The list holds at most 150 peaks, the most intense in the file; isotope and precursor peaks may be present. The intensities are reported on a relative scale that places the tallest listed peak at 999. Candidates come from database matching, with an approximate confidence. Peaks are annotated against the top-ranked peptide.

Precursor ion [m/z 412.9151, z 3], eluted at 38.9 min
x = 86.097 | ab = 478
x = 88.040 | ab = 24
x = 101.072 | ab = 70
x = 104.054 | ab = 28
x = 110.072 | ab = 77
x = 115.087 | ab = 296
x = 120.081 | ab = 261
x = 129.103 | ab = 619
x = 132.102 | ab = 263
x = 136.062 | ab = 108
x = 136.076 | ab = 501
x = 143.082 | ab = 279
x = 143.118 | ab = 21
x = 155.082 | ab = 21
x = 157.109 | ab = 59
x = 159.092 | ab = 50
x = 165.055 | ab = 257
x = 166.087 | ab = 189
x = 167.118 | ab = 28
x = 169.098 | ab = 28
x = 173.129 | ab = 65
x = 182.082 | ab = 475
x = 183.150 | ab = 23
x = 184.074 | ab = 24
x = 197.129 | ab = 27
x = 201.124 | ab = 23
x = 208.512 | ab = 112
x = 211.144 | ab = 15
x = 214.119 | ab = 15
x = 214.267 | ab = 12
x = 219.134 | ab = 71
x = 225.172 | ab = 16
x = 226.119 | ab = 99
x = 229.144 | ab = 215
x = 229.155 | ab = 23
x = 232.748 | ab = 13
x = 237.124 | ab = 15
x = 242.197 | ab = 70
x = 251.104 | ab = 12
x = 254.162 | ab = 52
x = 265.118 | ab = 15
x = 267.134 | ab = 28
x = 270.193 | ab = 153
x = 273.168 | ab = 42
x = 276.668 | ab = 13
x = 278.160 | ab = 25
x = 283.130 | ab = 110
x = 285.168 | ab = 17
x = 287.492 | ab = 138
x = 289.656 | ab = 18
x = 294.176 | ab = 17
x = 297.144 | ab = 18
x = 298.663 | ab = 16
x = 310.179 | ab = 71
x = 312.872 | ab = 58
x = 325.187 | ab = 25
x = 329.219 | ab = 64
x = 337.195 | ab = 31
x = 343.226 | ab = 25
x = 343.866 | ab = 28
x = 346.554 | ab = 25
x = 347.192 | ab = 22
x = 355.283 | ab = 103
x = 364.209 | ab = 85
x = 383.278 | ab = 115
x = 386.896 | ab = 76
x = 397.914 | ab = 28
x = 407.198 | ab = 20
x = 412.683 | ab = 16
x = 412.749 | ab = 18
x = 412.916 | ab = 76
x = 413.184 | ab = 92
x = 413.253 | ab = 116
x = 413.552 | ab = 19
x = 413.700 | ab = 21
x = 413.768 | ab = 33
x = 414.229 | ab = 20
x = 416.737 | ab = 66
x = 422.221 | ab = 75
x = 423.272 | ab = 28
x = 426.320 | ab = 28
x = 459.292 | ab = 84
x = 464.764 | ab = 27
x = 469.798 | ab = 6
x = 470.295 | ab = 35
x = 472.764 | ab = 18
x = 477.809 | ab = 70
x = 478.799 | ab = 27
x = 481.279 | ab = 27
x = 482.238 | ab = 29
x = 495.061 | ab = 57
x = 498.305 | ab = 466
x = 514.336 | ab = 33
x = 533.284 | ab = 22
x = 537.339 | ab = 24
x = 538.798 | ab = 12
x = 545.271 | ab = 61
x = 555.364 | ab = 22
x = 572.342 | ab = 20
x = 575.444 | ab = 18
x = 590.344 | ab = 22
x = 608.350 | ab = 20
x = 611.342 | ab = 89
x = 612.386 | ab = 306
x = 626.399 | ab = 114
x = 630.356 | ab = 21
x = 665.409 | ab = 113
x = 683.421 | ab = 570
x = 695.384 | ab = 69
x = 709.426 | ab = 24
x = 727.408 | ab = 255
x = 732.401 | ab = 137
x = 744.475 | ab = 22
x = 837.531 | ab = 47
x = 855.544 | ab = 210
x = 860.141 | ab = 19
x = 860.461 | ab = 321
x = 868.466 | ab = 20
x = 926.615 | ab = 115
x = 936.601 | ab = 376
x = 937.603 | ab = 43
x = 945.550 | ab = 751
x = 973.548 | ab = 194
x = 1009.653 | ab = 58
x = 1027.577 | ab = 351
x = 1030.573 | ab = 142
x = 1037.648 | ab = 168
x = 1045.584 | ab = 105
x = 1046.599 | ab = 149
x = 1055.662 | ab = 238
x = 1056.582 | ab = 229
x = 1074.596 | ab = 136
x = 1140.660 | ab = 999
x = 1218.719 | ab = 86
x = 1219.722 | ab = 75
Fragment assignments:
182.082,y1 +Y
283.130,y2 +T
611.342,y5 +TKV
270.193,b2 +RL
383.278,b3 +I
498.305,b4 +D
626.399,b5 +K
855.544,b7 +TK
477.809,b8²⁺ +V
1055.662,b9 +T
265.118,y2-H2O
481.279,b4-NH3
837.531,b7-H2O
936.601,b8-H2O
1037.648,b9-H2O
242.197,a2
355.283,a3
412.916,prec³⁺
329.219,int TKV
470.295,int LIDK
86.097,immonium L/I
88.040,immonium D
136.076,immonium Y
413.253,prec³⁺ isotope
937.603,b8-H2O isotope
Rank 1: RLIDKTKVTY
Est. probability: 0.99
Other candidates: none
PTMs: none
Calculated monoisotopic mass: 1235.7238 Da
Error: -0.2 ppm
Explained intensity: 28%
Cleavages seen: 7 of 9
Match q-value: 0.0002
Organism: Homo sapiens

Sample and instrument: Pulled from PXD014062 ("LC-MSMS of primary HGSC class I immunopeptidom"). Biological source: Homo sapiens. Conditions of this sample: material: ovarian tumor tissue; clinical group: high-grade serous ovarian carcinoma; extract: MHC class I immunoprecipitated peptides (W6/32). Prep note: protease digestion skipped. These spectra were measured on Q Exactive HF.